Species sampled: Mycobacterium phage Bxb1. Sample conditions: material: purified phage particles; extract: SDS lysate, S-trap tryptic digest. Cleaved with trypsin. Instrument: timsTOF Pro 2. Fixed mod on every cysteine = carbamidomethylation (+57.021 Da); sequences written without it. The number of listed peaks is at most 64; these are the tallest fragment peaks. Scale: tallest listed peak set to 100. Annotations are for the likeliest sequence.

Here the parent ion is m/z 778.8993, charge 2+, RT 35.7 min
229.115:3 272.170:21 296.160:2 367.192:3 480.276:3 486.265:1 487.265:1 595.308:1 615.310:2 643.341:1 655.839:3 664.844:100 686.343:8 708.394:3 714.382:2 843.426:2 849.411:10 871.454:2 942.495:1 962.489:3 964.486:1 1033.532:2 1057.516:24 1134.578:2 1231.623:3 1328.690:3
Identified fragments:
y12++: 664.844
y2+: 272.170
y7+: 849.411
y6+: 686.343
b7+: 708.394
y8+: 962.489
y12+: 1328.690
b2+: 229.115
y12-H2O++: 655.839
y11+: 1231.623
y9+: 1033.532
y5+: 615.310
y10+: 1134.578
b8+: 871.454
PPT internal: 296.160
PPTALY internal: 643.341
b6+: 595.308
b9+: 942.495
y4+: 486.265
Plausible peptides: {"VEPPTALYAEVDPR": "high"}
Chemical formula: C70H109N17O23; Matched intensity: 82%; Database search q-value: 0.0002